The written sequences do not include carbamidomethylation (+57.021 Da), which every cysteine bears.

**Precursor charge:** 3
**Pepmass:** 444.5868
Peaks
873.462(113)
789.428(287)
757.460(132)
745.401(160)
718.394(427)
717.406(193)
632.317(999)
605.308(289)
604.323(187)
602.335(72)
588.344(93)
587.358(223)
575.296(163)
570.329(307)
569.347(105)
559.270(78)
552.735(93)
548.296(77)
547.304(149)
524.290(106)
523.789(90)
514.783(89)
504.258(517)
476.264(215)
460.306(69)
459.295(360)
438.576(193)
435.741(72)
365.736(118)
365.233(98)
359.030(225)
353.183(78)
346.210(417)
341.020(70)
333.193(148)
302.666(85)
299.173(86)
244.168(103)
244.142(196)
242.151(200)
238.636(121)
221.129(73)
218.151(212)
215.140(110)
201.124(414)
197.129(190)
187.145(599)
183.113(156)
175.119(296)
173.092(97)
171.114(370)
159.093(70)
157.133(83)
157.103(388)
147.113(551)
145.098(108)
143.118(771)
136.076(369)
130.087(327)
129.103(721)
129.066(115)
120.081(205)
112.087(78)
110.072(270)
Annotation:
immonium R-NH3 112.087
int AG 129.066
y1-H2O 129.103
y1-NH3 130.087
immonium Y 136.076
int GL-CO 143.118
y3(2+) 145.098
y1 147.113
int GL 171.114
y2-NH3 201.124
y2 218.151
int LQ 242.151
b2 244.142
int GLQ 299.173
y4 346.210
y5 459.295
a4 476.264
b4 504.258
a5 547.304
y6-NH3 570.329
b5 575.296
y6 587.358
a6 604.323
b6 632.317
a7 717.406
b7 745.401
y8 757.460
b8 873.462
Sequence: RSPYAGLQLGAAK
Confidence: near certain
Modifications: none
Chemical formula: C59H98N18O17
Calculated mass: 1330.7357 Da
Error: +2.1 ppm
Matched intensity: 60%
Cleavages seen: 10 of 12
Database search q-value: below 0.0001
From protein: Tripartite motif-containing protein 29 (TRIM29, Q14134)
Position in protein: 103-115
Observed mass: 1330.739 Da
Order not shown by the fragments: R1-S2, P3-Y4

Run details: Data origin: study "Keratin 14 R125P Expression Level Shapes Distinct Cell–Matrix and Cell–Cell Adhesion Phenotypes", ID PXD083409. The sample originates from Homo sapiens. Experimental condition: material: integrin adhesion complexes from keratinocytes; time: 72 h culture; extract: DTBP-crosslinked integrin adhesion complex isolation, in-gel trypsin digestion. The protein sample was treated with trypsin for digestion. The mass spectrometer was Q Exactive HF.